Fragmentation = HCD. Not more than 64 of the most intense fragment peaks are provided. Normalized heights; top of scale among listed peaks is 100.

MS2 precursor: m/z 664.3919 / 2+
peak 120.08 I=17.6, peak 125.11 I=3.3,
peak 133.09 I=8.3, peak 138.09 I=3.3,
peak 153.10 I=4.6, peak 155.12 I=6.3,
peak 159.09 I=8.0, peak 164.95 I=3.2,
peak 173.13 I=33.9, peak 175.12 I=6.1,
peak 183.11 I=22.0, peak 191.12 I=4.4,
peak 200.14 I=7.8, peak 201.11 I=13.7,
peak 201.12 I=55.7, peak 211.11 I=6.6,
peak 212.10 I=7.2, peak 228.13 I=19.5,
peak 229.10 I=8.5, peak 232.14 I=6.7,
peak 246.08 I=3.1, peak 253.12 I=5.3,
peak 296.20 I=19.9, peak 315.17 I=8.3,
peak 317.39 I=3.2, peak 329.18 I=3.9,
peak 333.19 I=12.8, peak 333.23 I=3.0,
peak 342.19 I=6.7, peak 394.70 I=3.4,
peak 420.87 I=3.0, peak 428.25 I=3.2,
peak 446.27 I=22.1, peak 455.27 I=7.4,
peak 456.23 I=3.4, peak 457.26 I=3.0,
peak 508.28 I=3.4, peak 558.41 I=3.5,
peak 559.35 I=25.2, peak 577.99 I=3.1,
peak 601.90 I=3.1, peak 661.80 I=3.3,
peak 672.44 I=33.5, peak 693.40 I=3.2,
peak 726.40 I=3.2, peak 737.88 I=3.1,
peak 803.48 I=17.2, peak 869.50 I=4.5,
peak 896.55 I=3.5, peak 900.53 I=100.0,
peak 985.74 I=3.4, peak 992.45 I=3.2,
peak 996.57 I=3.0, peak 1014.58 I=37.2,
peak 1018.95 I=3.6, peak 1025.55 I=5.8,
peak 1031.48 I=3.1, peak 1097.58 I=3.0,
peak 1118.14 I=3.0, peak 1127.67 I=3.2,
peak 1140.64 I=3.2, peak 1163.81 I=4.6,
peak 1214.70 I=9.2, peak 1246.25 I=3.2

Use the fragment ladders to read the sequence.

Precursor neutral mass is 1326.769 Da (m/z 664.3919, charge state 2+).

y series, read from the C-terminus, starting from water plus a proton (19.018):
y1 175.12: +156.10 = R
y2 232.14: +57.02 = G
y3 333.19: +101.05 = T
y4 446.27: +113.08 = L/I
y5 559.35: +113.08 = L/I
y6 672.44: +113.09 = L/I
y7 803.48: +131.04 = M
y8 900.53: +97.05 = P
y9 1014.58: +114.05 = N
y10 1127.67: +113.09 = L/I
y11 1214.70: +87.03 = S
The gap from the last y ion to the whole peptide (MH+) is 113.08, which corresponds to L/I

The b series is read from the N-terminus and starts from a proton (1.007):
b2 201.12: +200.11 = tentatively L/I + S, or T + V, order unknown
b4 428.25: +227.13 = tentatively A + R, or L/I + N, or Q + V, order unknown

Result: LSINPMLLLTGR, 1326.769 Da (calculated). The masses do not tell L from I, so that choice is not read from the ladders.

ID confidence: 0.99
Explained peaks:
  173.13 a2
  175.12 y1
  183.11 b2-H2O
  200.14 internal IN-CO
  201.11 internal PM-CO
  201.12 b2
  212.10 internal NP
  228.13 internal IN
  229.10 internal PM
  232.14 y2
  296.20 b3-H2O
  315.17 internal SIN
  333.19 y3
  342.19 internal PML
  428.25 b4
  446.27 y4
  455.27 internal PMLL
  456.23 internal INPM
  508.28 b5-NH3
  559.35 y5
  672.44 y6
  803.48 y7
  900.53 y8
  996.57 y9-H2O
  1014.58 y9
  1127.67 y10
  1214.70 y11